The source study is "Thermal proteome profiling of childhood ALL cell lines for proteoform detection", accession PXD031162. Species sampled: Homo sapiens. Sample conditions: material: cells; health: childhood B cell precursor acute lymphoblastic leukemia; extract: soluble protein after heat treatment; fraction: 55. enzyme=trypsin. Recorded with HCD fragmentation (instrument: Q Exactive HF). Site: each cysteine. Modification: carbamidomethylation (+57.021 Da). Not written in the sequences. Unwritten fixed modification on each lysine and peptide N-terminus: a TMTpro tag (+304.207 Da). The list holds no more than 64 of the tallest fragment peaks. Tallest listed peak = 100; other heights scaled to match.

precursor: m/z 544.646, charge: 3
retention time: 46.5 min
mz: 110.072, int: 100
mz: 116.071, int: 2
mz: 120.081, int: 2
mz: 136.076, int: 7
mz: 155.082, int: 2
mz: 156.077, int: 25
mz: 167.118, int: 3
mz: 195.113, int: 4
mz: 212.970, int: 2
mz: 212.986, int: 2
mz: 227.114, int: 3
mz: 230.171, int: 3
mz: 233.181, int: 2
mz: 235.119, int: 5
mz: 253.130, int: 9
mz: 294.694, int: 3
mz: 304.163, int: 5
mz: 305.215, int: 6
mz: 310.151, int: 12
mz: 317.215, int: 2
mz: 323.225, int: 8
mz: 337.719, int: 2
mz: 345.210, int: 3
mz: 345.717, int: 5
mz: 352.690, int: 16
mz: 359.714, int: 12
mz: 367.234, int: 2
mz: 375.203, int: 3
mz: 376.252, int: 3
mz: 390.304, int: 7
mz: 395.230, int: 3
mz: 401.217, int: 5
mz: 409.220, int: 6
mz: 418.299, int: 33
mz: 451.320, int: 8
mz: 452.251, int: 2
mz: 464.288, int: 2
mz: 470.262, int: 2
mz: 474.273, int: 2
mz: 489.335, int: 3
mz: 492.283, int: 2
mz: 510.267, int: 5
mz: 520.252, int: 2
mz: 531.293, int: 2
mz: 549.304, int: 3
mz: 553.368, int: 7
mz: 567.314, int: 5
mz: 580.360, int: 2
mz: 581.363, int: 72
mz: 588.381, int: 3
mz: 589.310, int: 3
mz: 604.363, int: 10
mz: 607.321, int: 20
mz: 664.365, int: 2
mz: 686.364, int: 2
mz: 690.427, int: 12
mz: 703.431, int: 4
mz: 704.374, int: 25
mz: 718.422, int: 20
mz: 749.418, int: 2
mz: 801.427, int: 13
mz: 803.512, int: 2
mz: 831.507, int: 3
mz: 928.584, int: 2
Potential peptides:
1. LYHLPPPTVGPH | confident
Chemical formula: C72[13C]7H119N17[15N]2O18
Theoretical neutral mass: 1630.9156 Da
Matched intensity: 82%
Cleavages seen: 11 of 11
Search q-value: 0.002
Protein: Neuron navigator 1 (NAV1, Q8NEY1)
Organism: Homo sapiens
Precursor neutral mass: 1630.916 Da
Identified fragments: {"110.072": "immonium H", "136.076": "immonium Y", "155.082": "internal GP", "156.077": "y(1)", "167.118": "internal PP-CO", "195.113": "internal PP", "235.119": "y(2)-H2O", "253.130": "y(2)", "304.163": "y(6)(2+)", "305.215": "whole tag", "310.151": "y(3)", "352.690": "y(7)(2+)", "359.714": "b(3)(2+)", "390.304": "a(1)", "395.230": "internal PPTV", "401.217": "y(8)(2+)", "409.220": "y(4)", "418.299": "b(1)", "452.251": "internal PPTVG", "492.283": "internal PPPTV", "510.267": "y(5)", "549.304": "internal PPPTVG", "553.368": "a(2)", "581.363": "b(2)", "589.310": "y(6)-H2O", "607.321": "y(6)", "686.364": "y(7)-H2O", "690.427": "a(3)", "704.374": "y(7)", "718.422": "b(3)", "801.427": "y(8)", "803.512": "a(4)", "831.507": "b(4)"}